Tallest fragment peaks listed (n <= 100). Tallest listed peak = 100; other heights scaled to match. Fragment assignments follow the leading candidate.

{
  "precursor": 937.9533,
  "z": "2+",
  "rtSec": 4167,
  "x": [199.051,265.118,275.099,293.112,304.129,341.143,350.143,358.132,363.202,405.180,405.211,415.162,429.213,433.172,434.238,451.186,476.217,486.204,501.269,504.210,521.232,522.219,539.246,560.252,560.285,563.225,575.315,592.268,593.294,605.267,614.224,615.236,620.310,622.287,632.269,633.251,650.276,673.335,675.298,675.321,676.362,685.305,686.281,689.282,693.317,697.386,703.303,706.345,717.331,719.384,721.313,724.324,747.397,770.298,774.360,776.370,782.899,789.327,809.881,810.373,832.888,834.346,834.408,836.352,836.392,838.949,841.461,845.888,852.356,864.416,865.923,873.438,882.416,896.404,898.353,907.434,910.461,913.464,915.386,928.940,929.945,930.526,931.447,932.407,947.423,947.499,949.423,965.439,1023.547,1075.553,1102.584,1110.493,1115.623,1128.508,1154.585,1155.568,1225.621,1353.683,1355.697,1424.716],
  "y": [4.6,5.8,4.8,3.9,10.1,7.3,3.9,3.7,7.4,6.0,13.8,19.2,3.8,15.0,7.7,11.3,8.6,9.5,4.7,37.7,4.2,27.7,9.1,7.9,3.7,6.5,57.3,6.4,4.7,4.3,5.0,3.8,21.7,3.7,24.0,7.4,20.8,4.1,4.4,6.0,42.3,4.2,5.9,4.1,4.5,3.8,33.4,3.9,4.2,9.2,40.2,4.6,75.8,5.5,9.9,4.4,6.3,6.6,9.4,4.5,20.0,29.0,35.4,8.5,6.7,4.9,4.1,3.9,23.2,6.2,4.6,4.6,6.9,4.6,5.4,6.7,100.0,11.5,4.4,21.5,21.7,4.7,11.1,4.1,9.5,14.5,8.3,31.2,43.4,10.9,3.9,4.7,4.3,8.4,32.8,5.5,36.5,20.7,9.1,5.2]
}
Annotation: y3 +TER (405.21), y5 +GL (575.32), y6 +T (676.36), y7 +A (747.40), y8 +Y (910.46), y9 +L (1023.55), y10 +M (1154.59), y11 +A (1225.62), y12 +Q (1353.68), y13 +A (1424.72), y16²⁺ +YGT (873.44), b2 +EY (293.11), b4 +GT (451.19), b5 +A (522.22), b6 +Q (650.28), b7 +A (721.31), b8 +M (852.36), b9 +L (965.44), b10 +Y (1128.51), y4-NH3 (501.27), y15-H2O²⁺ (782.90), y16-H2O²⁺ (864.42), b2-H2O (275.10), b4-H2O (433.17), b5-H2O (504.21), b6-H2O (632.27), b6-NH3 (633.25), b7-H2O (703.30), b8-H2O (834.35), b9-H2O (947.42), b10-H2O (1110.49), a2 (265.12), a6 (622.29), a7 (693.32), p-H2O²⁺ (928.94)
Peptide call: EYGTAQAMLYATGLTER (prob. 0.99)
PTMs: none | Molecular formula: C81H127N21O28S | Mass error: +2.2 ppm | Intensity explained: 63% | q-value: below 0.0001 | Measured neutral mass: 1873.892 Da

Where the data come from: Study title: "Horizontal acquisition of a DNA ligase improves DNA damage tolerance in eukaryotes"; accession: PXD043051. The sample is from Adineta vaga. Sample conditions: material: whole animal soluble protein extract. Digestion protease: trypsin. The instrument in this experiment was timsTOF Pro.